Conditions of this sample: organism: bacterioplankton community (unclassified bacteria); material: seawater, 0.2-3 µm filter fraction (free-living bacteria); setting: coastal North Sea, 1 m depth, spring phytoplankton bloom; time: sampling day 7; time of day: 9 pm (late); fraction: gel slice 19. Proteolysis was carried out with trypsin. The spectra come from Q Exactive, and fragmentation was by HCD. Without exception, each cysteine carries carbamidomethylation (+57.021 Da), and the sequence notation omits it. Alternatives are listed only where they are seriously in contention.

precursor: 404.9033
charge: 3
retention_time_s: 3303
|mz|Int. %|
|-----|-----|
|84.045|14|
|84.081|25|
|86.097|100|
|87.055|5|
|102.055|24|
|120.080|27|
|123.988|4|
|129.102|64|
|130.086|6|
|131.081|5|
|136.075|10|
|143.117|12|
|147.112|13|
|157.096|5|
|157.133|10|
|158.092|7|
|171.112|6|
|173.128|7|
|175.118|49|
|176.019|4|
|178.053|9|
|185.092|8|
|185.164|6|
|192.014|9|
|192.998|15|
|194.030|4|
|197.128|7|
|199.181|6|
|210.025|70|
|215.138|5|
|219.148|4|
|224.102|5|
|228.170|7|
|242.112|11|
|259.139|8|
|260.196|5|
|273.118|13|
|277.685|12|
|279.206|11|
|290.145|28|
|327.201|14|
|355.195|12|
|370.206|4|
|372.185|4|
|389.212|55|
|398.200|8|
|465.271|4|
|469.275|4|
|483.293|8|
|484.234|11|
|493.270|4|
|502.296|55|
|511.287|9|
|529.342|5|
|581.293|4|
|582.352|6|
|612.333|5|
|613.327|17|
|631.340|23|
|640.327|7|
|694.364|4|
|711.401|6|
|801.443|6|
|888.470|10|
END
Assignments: 175.118 [y1], 290.145 [y2], 389.212 [y3], 502.296 [y4], 631.340 [y5], 801.443 [y7], 888.470 [y8], 493.270 [y9²⁺], 228.170 [b2], 469.275 [b5], 711.401 [b7], 158.092 [y1-NH3], 273.118 [y2-NH3], 372.185 [y3-NH3], 613.327 [y5-H2O], 143.117 [internal GL-CO], 157.096 [internal PS-CO], 171.112 [internal GL], 185.092 [internal PS], 224.102 [internal PSG-H2O], 242.112 [internal PSG], 355.195 [internal PSGL], 370.206 [internal KPSG], 84.045 [imm. E-H2O], 84.081 [imm. K-NH3], 86.097 [imm. L/I], 102.055 [imm. E]
ID: VKPSGLELVDR (secure)
Formula: C53H93N15O17 | Calculated mass: 1211.6874 Da | Matched intensity: 56% | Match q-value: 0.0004 | Observed mass: 1211.688 Da | Residues the ladder does not order: V1-K2